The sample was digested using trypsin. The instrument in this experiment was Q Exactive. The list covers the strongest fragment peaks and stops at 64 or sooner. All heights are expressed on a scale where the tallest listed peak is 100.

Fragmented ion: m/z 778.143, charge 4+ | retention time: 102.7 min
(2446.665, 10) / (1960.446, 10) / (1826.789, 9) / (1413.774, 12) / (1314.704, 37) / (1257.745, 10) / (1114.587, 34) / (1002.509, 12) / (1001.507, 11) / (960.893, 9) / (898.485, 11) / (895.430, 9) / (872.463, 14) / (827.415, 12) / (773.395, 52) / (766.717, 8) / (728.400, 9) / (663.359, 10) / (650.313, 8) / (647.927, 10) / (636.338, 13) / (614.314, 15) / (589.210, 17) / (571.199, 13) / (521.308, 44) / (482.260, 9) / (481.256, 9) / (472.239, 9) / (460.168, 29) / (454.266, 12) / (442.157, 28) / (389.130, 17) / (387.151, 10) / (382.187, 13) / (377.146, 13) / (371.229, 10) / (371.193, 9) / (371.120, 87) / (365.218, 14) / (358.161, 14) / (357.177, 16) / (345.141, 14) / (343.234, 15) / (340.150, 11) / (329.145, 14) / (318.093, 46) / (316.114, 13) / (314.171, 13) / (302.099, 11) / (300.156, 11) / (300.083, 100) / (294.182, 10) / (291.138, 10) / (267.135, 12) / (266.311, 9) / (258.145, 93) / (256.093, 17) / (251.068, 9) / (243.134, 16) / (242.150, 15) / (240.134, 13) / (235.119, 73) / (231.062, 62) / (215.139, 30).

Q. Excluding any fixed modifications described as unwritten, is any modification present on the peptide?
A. No, nothing to report.

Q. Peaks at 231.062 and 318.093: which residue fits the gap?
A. Difference 87.031, in line with serine (S) (residue mass 87.032).

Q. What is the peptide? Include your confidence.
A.
#1 DDSAAELSGLLQDPHFVSLLEVHDGVAFK [0.99]

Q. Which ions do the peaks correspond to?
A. 294.182 [y2], 365.218 [y3], 521.308 [y5], 636.338 [y6], 773.395 [y7], 872.463 [y8], 1001.507 [y9], 1114.587 [y10], 1314.704 [y12], 1413.774 [y13], 231.062 [b2], 318.093 [b3], 389.130 [b4], 460.168 [b5], 589.210 [b6], 300.083 [b3-H2O], 371.120 [b4-H2O], 442.157 [b5-H2O], 571.199 [b6-H2O], 215.139 [int. EL-CO], 235.119 [int. PH], 240.134 [int. LSG-H2O], 242.150 [int. LQ], 243.134 [int. EL], 258.145 [int. LSG], 314.171 [int. AEL], 345.141 [int. DSAA], 357.177 [int. LQD], 371.229 [int. LSGL], 382.187 [int. PHF], 481.256 [int. PHFV], 1002.509 [y9 M+1]

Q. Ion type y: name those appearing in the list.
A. y2, y3, y5, y6, y7, y8, y9, y10, y12 and y13.

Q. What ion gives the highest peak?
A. m/z 300.083 = b3-H2O; the first 3 residues (DDS), charge 1+ after loss of water.